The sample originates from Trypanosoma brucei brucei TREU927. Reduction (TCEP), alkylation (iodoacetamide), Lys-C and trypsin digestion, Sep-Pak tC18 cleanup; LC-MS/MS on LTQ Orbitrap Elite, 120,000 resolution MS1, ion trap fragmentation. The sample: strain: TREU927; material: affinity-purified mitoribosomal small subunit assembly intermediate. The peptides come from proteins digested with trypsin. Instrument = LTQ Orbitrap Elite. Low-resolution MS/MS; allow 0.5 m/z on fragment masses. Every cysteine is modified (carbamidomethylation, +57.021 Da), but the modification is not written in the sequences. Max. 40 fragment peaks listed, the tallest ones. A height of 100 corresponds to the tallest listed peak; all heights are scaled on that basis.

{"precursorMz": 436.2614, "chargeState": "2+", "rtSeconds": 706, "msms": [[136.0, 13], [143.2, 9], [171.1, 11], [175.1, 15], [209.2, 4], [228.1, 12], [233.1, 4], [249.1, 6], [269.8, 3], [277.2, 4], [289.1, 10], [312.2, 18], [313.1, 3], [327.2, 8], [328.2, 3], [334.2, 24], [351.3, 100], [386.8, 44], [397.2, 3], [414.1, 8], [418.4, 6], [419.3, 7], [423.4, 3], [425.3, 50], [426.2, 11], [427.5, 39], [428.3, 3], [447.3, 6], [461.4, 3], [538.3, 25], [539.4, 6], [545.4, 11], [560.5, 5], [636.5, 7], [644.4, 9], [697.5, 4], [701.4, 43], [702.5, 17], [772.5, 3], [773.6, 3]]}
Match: VAYLLHR
Estimated probability: 0.99
Molecular formula: C41H66N12O9 | Calculated monoisotopic mass: 870.5076 Da | Intensity explained: 81% | Bond coverage: 6 of 6 | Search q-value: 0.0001 | Species: Trypanosoma brucei | Precursor neutral mass: 870.508 Da | Stretches of unproven order: none
Annotated peaks:
| m/z | ion |
|---|---|
| 351.3 | y5++ |
| 425.3 | y3+ |
| 386.8 | y6++ |
| 701.4 | y5+ |
| 427.5 | precursor-H2O++ |
| 538.3 | y4+ |
| 334.2 | b3+ |
| 312.2 | y2+ |
| 702.5 | y5+ M+1 |
| 175.1 | y1+ |
| 136.0 | Y immonium |
| 171.1 | b2+ |
| 426.2 | y3+ M+1 |
| 143.2 | a2+ |
| 419.3 | a4+ |
| 447.3 | b4+ |
| 539.4 | y4+ M+1 |
| 560.5 | b5+ |
| 697.5 | b6+ |
| 772.5 | y6+ |
| 269.8 | y4++ |